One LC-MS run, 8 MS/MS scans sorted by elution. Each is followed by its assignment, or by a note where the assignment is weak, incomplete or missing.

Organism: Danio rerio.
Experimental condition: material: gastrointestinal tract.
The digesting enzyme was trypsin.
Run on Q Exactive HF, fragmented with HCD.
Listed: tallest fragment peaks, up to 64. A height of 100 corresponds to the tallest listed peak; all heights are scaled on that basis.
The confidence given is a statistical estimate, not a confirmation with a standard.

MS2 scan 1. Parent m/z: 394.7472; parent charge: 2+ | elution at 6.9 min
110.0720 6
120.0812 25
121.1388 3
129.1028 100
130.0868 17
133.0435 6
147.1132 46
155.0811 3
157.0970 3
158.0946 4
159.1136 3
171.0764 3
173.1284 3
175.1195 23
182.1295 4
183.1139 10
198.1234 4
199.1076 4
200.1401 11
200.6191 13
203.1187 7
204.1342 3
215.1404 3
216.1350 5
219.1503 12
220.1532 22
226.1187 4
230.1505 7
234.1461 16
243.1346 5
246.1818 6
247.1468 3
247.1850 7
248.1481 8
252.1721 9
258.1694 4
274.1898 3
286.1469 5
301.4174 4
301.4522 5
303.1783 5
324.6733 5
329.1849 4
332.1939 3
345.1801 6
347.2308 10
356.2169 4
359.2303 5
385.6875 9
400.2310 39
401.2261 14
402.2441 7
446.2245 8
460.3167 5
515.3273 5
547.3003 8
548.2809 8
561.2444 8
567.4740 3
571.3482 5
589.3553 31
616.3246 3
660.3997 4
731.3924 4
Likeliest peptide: AKEILSK - 70%; KAELISK - 15%
The fragments do not clearly separate these candidates.
Peak labels for the leading candidate:
110.0720 6 none
120.0812 25 none
121.1388 3 none
129.1028 100 y1-H2O
130.0868 17 y1-NH3
133.0435 6 none
147.1132 46 y1
155.0811 3 none
157.0970 3 none
158.0946 4 none
159.1136 3 none
171.0764 3 none
173.1284 3 none
175.1195 23 none
182.1295 4 b2-H2O
183.1139 10 b2-NH3
198.1234 4 none
199.1076 4 none
200.1401 11 b2
200.6191 13 none
203.1187 7 none
204.1342 3 none
215.1404 3 none
216.1350 5 y2-H2O
219.1503 12 none
220.1532 22 none
226.1187 4 none
230.1505 7 none
234.1461 16 y2
243.1346 5 none
246.1818 6 none
247.1468 3 none
247.1850 7 none
248.1481 8 none
252.1721 9 none
258.1694 4 none
274.1898 3 none
286.1469 5 none
301.4174 4 none
301.4522 5 none
303.1783 5 none
324.6733 5 none
329.1849 4 b3
332.1939 3 none
345.1801 6 none
347.2308 10 y3
356.2169 4 int EIL
359.2303 5 y6^2+
385.6875 9 none
400.2310 39 none
401.2261 14 none
402.2441 7 none
446.2245 8 none
460.3167 5 y4
515.3273 5 none
547.3003 8 none
548.2809 8 none
561.2444 8 none
567.4740 3 none
571.3482 5 y5-H2O
589.3553 31 y5
616.3246 3 none
660.3997 4 none
731.3924 4 none

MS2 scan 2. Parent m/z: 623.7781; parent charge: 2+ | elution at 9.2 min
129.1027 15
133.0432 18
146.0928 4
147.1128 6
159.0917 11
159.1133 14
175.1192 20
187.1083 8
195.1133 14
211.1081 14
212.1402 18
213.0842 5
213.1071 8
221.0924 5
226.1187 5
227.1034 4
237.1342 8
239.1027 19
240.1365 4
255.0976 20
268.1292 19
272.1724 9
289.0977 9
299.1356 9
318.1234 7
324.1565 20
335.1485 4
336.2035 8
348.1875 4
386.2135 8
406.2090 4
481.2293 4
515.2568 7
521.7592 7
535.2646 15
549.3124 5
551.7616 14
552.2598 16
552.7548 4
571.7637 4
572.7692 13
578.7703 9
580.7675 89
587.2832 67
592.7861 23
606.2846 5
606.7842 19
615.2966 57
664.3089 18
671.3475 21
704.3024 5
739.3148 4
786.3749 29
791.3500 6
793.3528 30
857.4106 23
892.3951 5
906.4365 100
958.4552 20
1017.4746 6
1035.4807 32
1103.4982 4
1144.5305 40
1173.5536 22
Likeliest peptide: AGC(+57.02)TADGVENPR - 90%
Monoisotopic mass: 1245.5408 Da
Cleavages seen: 8 of 11
Peak labels:
129.1027 15 none
133.0432 18 Imm-C(cam)
146.0928 4 none
147.1128 6 none
159.0917 11 none
159.1133 14 none
175.1192 20 y1
187.1083 8 none
195.1133 14 none
211.1081 14 none
212.1402 18 none
213.0842 5 none
213.1071 8 none
221.0924 5 none
226.1187 5 none
227.1034 4 none
237.1342 8 none
239.1027 19 none
240.1365 4 none
255.0976 20 none
268.1292 19 none
272.1724 9 y2
289.0977 9 b3
299.1356 9 none
318.1234 7 none
324.1565 20 none
335.1485 4 none
336.2035 8 none
348.1875 4 none
386.2135 8 y3
406.2090 4 none
481.2293 4 none
515.2568 7 y4
521.7592 7 none
535.2646 15 none
549.3124 5 none
551.7616 14 none
552.2598 16 none
552.7548 4 none
571.7637 4 none
572.7692 13 none
578.7703 9 none
580.7675 89 none
587.2832 67 none
592.7861 23 none
606.2846 5 none
606.7842 19 none
615.2966 57 none
664.3089 18 none
671.3475 21 y6
704.3024 5 none
739.3148 4 none
786.3749 29 y7
791.3500 6 none
793.3528 30 none
857.4106 23 y8
892.3951 5 none
906.4365 100 none
958.4552 20 y9
1017.4746 6 none
1035.4807 32 none
1103.4982 4 none
1144.5305 40 none
1173.5536 22 none

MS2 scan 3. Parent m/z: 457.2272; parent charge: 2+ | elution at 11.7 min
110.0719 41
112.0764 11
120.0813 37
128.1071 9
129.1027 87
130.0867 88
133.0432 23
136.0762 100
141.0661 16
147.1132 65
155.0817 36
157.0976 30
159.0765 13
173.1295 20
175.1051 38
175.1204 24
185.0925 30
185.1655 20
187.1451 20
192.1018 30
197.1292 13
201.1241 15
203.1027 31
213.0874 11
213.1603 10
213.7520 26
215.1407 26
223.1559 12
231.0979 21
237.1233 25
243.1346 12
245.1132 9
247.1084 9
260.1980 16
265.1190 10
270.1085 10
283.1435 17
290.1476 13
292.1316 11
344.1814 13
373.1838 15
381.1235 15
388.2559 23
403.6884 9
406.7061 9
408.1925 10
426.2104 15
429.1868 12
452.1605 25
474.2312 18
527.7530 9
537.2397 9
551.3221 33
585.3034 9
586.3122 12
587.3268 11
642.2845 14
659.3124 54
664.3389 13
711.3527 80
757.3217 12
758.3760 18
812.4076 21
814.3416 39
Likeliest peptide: TTC(+57.02)YGAIK - 99%
Monoisotopic mass: 912.4375 Da
Cleavages seen: 6 of 7
Peak labels:
110.0719 41 none
112.0764 11 none
120.0813 37 none
128.1071 9 none
129.1027 87 y1-H2O
130.0867 88 y1-NH3
133.0432 23 Imm-C(cam)
136.0762 100 Imm-Y
141.0661 16 none
147.1132 65 y1
155.0817 36 none
157.0976 30 none
159.0765 13 none
173.1295 20 none
175.1051 38 a2
175.1204 24 none
185.0925 30 b2-H2O
185.1655 20 none
187.1451 20 none
192.1018 30 none
197.1292 13 none
201.1241 15 none
203.1027 31 b2
213.0874 11 none
213.1603 10 none
213.7520 26 none
215.1407 26 none
223.1559 12 none
231.0979 21 none
237.1233 25 none
243.1346 12 none
245.1132 9 none
247.1084 9 none
260.1980 16 y2
265.1190 10 none
270.1085 10 none
283.1435 17 none
290.1476 13 none
292.1316 11 int YGA
344.1814 13 none
373.1838 15 none
381.1235 15 int C(+57.02)YG
388.2559 23 y4
403.6884 9 none
406.7061 9 y7^2+
408.1925 10 none
426.2104 15 none
429.1868 12 none
452.1605 25 int C(+57.02)YGA
474.2312 18 none
527.7530 9 none
537.2397 9 none
551.3221 33 y5
585.3034 9 none
586.3122 12 none
587.3268 11 none
642.2845 14 none
659.3124 54 none
664.3389 13 none
711.3527 80 y6
757.3217 12 none
758.3760 18 none
812.4076 21 y7
814.3416 39 none

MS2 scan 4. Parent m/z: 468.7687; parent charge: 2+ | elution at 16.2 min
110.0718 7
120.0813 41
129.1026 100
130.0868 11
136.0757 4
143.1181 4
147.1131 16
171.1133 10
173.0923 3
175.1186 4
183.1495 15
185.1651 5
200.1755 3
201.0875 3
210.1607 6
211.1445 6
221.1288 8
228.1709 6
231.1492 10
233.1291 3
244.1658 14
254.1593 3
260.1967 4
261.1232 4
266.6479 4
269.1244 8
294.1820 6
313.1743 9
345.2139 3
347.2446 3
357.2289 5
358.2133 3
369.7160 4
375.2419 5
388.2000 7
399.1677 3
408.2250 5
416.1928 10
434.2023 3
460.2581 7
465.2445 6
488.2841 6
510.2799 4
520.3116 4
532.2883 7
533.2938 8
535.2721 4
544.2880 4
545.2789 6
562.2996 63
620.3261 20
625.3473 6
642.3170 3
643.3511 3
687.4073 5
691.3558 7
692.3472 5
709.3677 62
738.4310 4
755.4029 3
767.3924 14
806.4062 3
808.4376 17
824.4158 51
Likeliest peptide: KVFPGNFK - 99%
Monoisotopic mass: 935.5229 Da
Cleavages seen: 7 of 7
Peak labels:
110.0718 7 none
120.0813 41 Imm-F
129.1026 100 y1-H2O
130.0868 11 y1-NH3
136.0757 4 none
143.1181 4 none
147.1131 16 y1
171.1133 10 none
173.0923 3 none
175.1186 4 none
183.1495 15 none
185.1651 5 none
200.1755 3 a2
201.0875 3 none
210.1607 6 b2-H2O
211.1445 6 b2-NH3
221.1288 8 none
228.1709 6 b2
231.1492 10 none
233.1291 3 y4^2+
244.1658 14 none
254.1593 3 none
260.1967 4 none
261.1232 4 none
266.6479 4 none
269.1244 8 int PGN
294.1820 6 y2
313.1743 9 b6-H2O^2+
345.2139 3 none
347.2446 3 a3
357.2289 5 b3-H2O
358.2133 3 b3-NH3
369.7160 4 none
375.2419 5 b3
388.2000 7 none
399.1677 3 none
408.2250 5 y3
416.1928 10 int FPGN
434.2023 3 none
460.2581 7 parent-NH3^2+
465.2445 6 y4
488.2841 6 none
510.2799 4 none
520.3116 4 none
532.2883 7 none
533.2938 8 none
535.2721 4 none
544.2880 4 none
545.2789 6 none
562.2996 63 y5
620.3261 20 none
625.3473 6 b6-H2O
642.3170 3 none
643.3511 3 b6
687.4073 5 none
691.3558 7 none
692.3472 5 y6-NH3
709.3677 62 y6
738.4310 4 none
755.4029 3 none
767.3924 14 none
806.4062 3 none
808.4376 17 y7
824.4158 51 none
Probably mixed in: IGFSSTTPK (2+), giving 171.1133: b2; 244.1658: y2; 345.2139: y3; 533.2938: y5; 620.3261: y6; 767.3924: y7; 824.4158: y8

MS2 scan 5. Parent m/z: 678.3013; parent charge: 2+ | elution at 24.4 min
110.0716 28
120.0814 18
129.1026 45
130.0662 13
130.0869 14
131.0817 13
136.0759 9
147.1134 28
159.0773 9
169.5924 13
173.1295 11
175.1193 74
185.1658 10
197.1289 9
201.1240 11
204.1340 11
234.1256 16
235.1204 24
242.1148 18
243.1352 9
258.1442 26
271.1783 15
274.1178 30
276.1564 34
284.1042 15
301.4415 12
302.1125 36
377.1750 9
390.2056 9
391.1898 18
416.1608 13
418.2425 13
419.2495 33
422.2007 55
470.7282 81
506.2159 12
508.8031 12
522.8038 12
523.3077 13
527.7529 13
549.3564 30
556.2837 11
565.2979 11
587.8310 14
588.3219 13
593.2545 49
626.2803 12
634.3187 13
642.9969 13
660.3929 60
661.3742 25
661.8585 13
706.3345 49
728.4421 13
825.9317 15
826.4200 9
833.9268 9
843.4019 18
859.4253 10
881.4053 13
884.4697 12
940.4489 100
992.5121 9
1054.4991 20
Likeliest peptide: DWNPHISESDR - 99%
Monoisotopic mass: 1354.5902 Da
Cleavages seen: 8 of 10
Peak labels:
110.0716 28 Imm-H
120.0814 18 none
129.1026 45 none
130.0662 13 none
130.0869 14 none
131.0817 13 none
136.0759 9 none
147.1134 28 none
159.0773 9 none
169.5924 13 none
173.1295 11 int IS-CO
175.1193 74 y1
185.1658 10 none
197.1289 9 none
201.1240 11 int IS
204.1340 11 none
234.1256 16 none
235.1204 24 int PH
242.1148 18 none
243.1352 9 none
258.1442 26 none
271.1783 15 none
274.1178 30 a2
276.1564 34 none
284.1042 15 b2-H2O
301.4415 12 none
302.1125 36 b2
377.1750 9 y3
390.2056 9 none
391.1898 18 none
416.1608 13 b3
418.2425 13 none
419.2495 33 none
422.2007 55 y7^2+
470.7282 81 y8^2+
506.2159 12 y4
508.8031 12 none
522.8038 12 none
523.3077 13 none
527.7529 13 y9^2+
549.3564 30 none
556.2837 11 none
565.2979 11 none
587.8310 14 none
588.3219 13 none
593.2545 49 y5
626.2803 12 none
634.3187 13 none
642.9969 13 none
660.3929 60 none
661.3742 25 none
661.8585 13 none
706.3345 49 y6
728.4421 13 none
825.9317 15 none
826.4200 9 none
833.9268 9 none
843.4019 18 y7
859.4253 10 none
881.4053 13 none
884.4697 12 none
940.4489 100 y8
992.5121 9 none
1054.4991 20 y9

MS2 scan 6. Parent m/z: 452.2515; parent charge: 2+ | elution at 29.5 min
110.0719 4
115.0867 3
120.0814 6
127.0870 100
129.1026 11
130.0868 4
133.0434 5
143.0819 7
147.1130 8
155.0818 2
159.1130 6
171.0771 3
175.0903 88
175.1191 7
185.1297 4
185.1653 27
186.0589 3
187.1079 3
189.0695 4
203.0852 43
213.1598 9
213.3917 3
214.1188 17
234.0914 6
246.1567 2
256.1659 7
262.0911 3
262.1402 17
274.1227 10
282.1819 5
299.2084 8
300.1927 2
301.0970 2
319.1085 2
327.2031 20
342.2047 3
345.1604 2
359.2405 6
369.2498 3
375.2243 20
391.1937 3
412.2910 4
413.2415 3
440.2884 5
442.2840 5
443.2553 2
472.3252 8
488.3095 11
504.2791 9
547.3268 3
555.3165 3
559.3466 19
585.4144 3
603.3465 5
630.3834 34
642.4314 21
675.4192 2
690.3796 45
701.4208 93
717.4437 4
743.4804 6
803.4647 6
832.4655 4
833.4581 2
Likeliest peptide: AMAAALLDK - 99%
Monoisotopic mass: 902.4895 Da
Cleavages seen: 8 of 8
Peak labels:
110.0719 4 none
115.0867 3 int AA-CO
120.0814 6 none
127.0870 100 none
129.1026 11 y1-H2O
130.0868 4 y1-NH3
133.0434 5 none
143.0819 7 int AA
147.1130 8 y1
155.0818 2 none
159.1130 6 none
171.0771 3 none
175.0903 88 a2
175.1191 7 none
185.1297 4 int AL
185.1653 27 none
186.0589 3 none
187.1079 3 none
189.0695 4 none
203.0852 43 b2
213.1598 9 none
213.3917 3 none
214.1188 17 int AAA
234.0914 6 none
246.1567 2 none
256.1659 7 int AAL
262.0911 3 none
262.1402 17 y2
274.1227 10 b3
282.1819 5 none
299.2084 8 none
300.1927 2 none
301.0970 2 none
319.1085 2 none
327.2031 20 int AAAL
342.2047 3 y7-H2O^2+
345.1604 2 b4
359.2405 6 none
369.2498 3 int AALL
375.2243 20 y3
391.1937 3 none
412.2910 4 none
413.2415 3 int ALLD
440.2884 5 none
442.2840 5 none
443.2553 2 none
472.3252 8 none
488.3095 11 y4
504.2791 9 none
547.3268 3 none
555.3165 3 none
559.3466 19 y5
585.4144 3 none
603.3465 5 none
630.3834 34 y6
642.4314 21 none
675.4192 2 none
690.3796 45 none
701.4208 93 y7
717.4437 4 none
743.4804 6 none
803.4647 6 none
832.4655 4 y8
833.4581 2 none

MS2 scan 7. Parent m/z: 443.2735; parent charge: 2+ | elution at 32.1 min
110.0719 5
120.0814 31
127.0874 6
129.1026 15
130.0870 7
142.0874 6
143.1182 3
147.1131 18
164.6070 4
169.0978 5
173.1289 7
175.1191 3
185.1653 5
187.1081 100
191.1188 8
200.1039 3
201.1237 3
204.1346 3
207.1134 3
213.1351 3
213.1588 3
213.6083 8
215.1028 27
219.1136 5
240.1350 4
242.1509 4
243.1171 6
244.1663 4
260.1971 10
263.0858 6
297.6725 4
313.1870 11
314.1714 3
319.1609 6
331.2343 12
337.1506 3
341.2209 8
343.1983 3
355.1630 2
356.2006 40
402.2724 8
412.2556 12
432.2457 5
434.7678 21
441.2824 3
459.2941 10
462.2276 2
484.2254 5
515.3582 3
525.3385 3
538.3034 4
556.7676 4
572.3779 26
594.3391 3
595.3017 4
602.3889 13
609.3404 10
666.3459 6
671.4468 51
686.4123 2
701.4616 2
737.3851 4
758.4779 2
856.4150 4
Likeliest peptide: DVVLQAIK - 99%
Monoisotopic mass: 884.5331 Da
Cleavages seen: 6 of 7
Peak labels:
110.0719 5 none
120.0814 31 none
127.0874 6 none
129.1026 15 y1-H2O
130.0870 7 y1-NH3
142.0874 6 none
143.1182 3 none
147.1131 18 y1
164.6070 4 none
169.0978 5 none
173.1289 7 none
175.1191 3 none
185.1653 5 int VL-CO
187.1081 100 a2
191.1188 8 none
200.1039 3 int QA
201.1237 3 none
204.1346 3 none
207.1134 3 none
213.1351 3 none
213.1588 3 int VL
213.6083 8 none
215.1028 27 b2
219.1136 5 none
240.1350 4 none
242.1509 4 int LQ
243.1171 6 none
244.1663 4 none
260.1971 10 y2
263.0858 6 none
297.6725 4 none
313.1870 11 int LQA
314.1714 3 b3
319.1609 6 none
331.2343 12 y3
337.1506 3 none
341.2209 8 int VLQ
343.1983 3 none
355.1630 2 none
356.2006 40 none
402.2724 8 none
412.2556 12 int VLQA
432.2457 5 none
434.7678 21 none
441.2824 3 y4-H2O
459.2941 10 y4
462.2276 2 none
484.2254 5 none
515.3582 3 none
525.3385 3 none
538.3034 4 none
556.7676 4 none
572.3779 26 y5
594.3391 3 none
595.3017 4 none
602.3889 13 none
609.3404 10 none
666.3459 6 none
671.4468 51 y6
686.4123 2 none
701.4616 2 none
737.3851 4 none
758.4779 2 none
856.4150 4 none

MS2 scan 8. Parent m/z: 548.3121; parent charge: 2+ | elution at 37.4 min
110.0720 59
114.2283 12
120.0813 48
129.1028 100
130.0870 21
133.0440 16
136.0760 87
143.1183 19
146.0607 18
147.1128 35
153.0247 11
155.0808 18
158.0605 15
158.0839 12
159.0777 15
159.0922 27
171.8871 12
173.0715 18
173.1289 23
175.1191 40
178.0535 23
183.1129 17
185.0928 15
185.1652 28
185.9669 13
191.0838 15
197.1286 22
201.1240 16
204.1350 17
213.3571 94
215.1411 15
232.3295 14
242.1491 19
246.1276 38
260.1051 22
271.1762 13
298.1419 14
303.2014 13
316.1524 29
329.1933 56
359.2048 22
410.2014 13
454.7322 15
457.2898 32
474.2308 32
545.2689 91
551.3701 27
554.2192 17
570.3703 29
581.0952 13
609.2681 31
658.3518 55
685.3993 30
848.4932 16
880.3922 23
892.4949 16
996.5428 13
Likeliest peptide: (-17.03)-QVSLDIKPGR - 90%
Monoisotopic mass: 1094.6084 Da
Cleavages seen: 6 of 9
Peak labels:
110.0720 59 none
114.2283 12 none
120.0813 48 none
129.1028 100 none
130.0870 21 none
133.0440 16 none
136.0760 87 none
143.1183 19 none
146.0607 18 none
147.1128 35 none
153.0247 11 none
155.0808 18 none
158.0605 15 none
158.0839 12 none
159.0777 15 none
159.0922 27 none
171.8871 12 none
173.0715 18 none
173.1289 23 none
175.1191 40 y1
178.0535 23 none
183.1129 17 a2
185.0928 15 none
185.1652 28 none
185.9669 13 none
191.0838 15 none
197.1286 22 none
201.1240 16 none
204.1350 17 none
213.3571 94 none
215.1411 15 none
232.3295 14 none
242.1491 19 none
246.1276 38 none
260.1051 22 none
271.1762 13 none
298.1419 14 b3
303.2014 13 none
316.1524 29 none
329.1933 56 y3
359.2048 22 none
410.2014 13 none
454.7322 15 none
457.2898 32 y4
474.2308 32 none
545.2689 91 none
551.3701 27 none
554.2192 17 none
570.3703 29 y5
581.0952 13 none
609.2681 31 none
658.3518 55 none
685.3993 30 y6
848.4932 16 none
880.3922 23 none
892.4949 16 none
996.5428 13 none